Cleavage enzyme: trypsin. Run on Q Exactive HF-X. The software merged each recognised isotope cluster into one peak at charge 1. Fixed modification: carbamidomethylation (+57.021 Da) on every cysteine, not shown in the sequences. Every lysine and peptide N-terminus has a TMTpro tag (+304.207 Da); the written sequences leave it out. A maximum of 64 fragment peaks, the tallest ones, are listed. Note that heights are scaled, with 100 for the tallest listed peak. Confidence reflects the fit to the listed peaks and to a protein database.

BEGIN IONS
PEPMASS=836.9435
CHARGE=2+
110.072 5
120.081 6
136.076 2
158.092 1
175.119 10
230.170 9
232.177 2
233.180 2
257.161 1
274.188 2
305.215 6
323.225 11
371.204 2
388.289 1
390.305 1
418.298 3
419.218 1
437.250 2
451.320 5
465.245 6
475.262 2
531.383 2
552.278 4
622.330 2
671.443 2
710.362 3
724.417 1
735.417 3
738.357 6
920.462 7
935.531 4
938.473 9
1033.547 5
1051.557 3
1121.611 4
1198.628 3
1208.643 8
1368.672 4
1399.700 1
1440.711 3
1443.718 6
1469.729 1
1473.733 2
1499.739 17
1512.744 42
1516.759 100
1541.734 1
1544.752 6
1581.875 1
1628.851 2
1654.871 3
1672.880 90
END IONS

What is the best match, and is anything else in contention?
{"CSWVTLFSNVR": "99%"}

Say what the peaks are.
175.119	y1
274.188	y2
475.262	y4
622.330	y5
735.417	y6
935.531	y8
1121.611	y9
1208.643	y10
465.245	b1
552.278	b2
738.357	b3
938.473	b5
1051.557	b6
1198.628	b7
1399.700	b9
158.092	y1-NH3
257.161	y2-NH3
371.204	y3-NH3
920.462	b5-H2O
1033.547	b6-H2O
437.250	a1
710.362	a3
1672.880	precursor
120.081	imm. F
305.215	tag ion

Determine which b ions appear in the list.
b1, b2, b3, b5, b6, b7 and b9.

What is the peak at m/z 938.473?
It is b5 at m/z 938.473: the first 5 residues (CSWVT), charge 1+.